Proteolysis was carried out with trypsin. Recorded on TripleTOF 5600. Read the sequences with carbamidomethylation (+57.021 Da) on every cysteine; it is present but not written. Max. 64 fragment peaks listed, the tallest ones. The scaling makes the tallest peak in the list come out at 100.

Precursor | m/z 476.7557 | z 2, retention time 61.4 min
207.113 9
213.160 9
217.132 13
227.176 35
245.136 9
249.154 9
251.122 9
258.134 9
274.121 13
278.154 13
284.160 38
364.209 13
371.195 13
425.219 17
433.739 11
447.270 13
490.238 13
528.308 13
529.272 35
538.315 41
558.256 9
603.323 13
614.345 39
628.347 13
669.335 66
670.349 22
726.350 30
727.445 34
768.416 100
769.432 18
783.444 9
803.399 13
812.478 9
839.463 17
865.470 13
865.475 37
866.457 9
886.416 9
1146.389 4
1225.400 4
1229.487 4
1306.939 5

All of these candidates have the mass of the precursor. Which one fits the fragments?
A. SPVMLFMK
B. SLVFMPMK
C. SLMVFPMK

A - SPVMLFMK.

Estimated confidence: 99%
Annotated peaks:
  278.154 y2
  284.160 b3
  425.219 y3
  538.315 y4
  669.335 y5
  768.416 y6
  865.470 y7